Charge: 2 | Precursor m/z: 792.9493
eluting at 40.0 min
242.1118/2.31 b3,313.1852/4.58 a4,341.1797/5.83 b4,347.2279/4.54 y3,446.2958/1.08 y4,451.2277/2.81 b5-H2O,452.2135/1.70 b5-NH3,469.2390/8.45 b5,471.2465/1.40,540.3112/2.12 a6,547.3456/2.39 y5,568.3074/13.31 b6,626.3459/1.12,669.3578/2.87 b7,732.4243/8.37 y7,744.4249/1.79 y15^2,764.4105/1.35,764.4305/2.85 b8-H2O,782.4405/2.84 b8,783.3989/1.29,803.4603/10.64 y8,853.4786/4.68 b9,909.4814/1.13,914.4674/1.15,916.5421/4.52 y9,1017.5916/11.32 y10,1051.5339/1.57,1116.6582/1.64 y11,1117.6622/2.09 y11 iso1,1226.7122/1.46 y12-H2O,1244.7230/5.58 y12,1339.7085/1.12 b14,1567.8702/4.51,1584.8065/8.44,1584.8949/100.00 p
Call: PSGVQVTLAGQTVTVK
Match confidence: very strong, 99%
Other possibilities: none
Formula: C69H121N19O23
Calculated mass: 1583.8883 Da
Bond coverage: 12 of 15
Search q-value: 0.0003

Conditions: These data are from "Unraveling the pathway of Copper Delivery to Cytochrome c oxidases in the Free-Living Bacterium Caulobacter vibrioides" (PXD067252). Sample organism: Caulobacter vibrioides NA1000. Recorded for this sample: strain: NA1000; material: whole cells. enzyme=trypsin. Acquisition instrument: timsTOF Pro.